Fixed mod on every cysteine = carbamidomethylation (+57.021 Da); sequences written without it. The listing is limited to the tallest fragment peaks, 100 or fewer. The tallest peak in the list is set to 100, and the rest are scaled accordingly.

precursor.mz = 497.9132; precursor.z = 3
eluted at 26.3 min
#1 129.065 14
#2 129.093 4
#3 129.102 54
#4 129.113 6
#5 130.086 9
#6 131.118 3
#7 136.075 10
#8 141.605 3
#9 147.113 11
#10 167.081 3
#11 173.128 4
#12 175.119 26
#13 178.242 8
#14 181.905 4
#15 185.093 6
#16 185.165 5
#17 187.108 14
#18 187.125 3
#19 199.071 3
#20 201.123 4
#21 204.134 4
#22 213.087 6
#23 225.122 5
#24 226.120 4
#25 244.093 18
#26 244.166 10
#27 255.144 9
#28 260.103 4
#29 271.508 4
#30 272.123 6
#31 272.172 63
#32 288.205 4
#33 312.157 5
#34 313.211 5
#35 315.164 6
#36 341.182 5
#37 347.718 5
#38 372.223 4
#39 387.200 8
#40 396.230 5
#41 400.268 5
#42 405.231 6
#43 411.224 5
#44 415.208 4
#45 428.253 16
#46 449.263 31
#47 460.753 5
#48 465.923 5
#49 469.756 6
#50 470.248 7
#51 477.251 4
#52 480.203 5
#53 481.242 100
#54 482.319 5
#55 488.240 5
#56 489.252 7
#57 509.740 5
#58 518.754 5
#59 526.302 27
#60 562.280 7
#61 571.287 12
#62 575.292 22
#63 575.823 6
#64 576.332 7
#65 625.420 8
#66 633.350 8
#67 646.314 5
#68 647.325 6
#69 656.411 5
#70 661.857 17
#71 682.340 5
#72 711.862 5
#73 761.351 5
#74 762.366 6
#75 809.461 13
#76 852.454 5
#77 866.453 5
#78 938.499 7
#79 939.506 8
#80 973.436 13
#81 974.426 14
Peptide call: AGDVLEDS[Phospho]PKRPK
Reliability: 0.99
Other contenders: none
Modifications: phosphorylation on S8
Chemical formula: C60H103N18O24P
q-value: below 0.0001
Organism: Mus musculus
Precursor neutral mass: 1490.718 Da
Residues the ladder does not order: A1-G2, E6-S8, P9-K10
Matched peaks:
b2	129.065
y1-H2O	129.102
imm. R	129.113
y1-NH3	130.086
y1	147.113
b3	244.093
y2	244.166
int(GDV)	272.123
y5²⁺	313.211
y6-H3PO4²⁺	347.718
y3	400.268
y7-H3PO4²⁺	405.231
y8-H3PO4²⁺	469.756
y8-H2O²⁺	509.740
y8²⁺	518.754
y9-H3PO4²⁺	526.302
y9²⁺	575.292
y10-H3PO4²⁺	575.823
y5	625.420
y11-H3PO4²⁺	633.350
y12-H3PO4²⁺	661.857
y11²⁺	682.340
y7-H3PO4	809.461
y8-H3PO4	938.499
y8-H3PO4 iso1	939.506

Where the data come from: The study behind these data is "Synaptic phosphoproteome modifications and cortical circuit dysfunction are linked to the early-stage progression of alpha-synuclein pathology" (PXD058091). Sample source (organism): Mus musculus. The proteins underwent trypsin digestion. Acquisition details: instrument Orbitrap Fusion Lumos, fragmentation HCD.